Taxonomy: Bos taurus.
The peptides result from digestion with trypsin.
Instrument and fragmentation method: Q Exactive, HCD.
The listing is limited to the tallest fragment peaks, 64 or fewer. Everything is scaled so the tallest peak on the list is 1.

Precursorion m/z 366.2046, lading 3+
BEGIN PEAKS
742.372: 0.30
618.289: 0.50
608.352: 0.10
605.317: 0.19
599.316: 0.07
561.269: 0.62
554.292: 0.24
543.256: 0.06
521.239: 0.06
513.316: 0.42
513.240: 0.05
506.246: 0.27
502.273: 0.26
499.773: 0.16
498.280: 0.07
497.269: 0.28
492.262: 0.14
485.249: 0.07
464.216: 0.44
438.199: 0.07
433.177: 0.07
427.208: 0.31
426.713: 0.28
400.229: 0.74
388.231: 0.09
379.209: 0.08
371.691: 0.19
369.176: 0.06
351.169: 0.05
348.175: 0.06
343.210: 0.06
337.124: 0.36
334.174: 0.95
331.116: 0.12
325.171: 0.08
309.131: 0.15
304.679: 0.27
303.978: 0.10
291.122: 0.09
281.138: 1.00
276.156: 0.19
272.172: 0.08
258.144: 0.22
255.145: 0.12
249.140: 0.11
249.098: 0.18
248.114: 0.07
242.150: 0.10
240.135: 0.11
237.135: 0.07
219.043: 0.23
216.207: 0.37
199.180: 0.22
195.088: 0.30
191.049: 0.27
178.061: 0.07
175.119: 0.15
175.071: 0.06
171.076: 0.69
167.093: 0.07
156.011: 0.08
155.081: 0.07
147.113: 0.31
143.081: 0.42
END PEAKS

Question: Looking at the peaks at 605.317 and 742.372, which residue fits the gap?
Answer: Observed 137.055, residue mass 137.059, matched to histidine (H).

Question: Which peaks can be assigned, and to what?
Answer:
mz,ion
147.113,y1
199.180,a2
258.144,y2-H2O
276.156,y2
371.691,y6^2+
426.713,y7-H2O^2+
427.208,y7-NH3^2+
492.262,y8^2+
506.246,y4
605.317,y5
742.372,y6

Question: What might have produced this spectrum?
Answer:
1. LLQHVTEEK (99%)